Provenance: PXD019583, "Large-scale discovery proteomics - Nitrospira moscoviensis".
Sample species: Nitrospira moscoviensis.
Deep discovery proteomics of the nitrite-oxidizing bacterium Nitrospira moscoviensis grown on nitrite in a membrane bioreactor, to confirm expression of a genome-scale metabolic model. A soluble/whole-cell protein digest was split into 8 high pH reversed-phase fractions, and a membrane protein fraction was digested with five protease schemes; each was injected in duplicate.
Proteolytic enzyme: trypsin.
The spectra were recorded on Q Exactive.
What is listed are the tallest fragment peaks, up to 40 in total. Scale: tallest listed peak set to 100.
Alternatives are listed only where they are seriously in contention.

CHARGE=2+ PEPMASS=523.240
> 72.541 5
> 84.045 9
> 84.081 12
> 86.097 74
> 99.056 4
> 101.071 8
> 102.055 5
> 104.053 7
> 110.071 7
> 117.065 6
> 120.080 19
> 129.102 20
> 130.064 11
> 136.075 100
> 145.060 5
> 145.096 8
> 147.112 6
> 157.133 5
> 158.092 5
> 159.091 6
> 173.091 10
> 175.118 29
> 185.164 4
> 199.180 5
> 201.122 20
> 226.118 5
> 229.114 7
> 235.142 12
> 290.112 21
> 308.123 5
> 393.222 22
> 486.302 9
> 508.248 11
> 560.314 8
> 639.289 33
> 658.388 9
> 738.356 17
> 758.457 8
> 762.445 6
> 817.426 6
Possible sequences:
#1 GSYVMDFAR: 99%
Elemental formula: C46H68N12O14S | Matched intensity: 49% | Source protein: Elongation factor G (fusA, A0A0K2GC98)
Peak annotations:
175.118,y(1)
393.222,y(3)
508.248,y(4)
639.289,y(5)
738.356,y(6)
145.060,b(2)
308.123,b(3)
158.092,y(1)-NH3
290.112,b(3)-H2O
117.065,a(2)
104.053,imm M
120.080,imm F
136.075,imm Y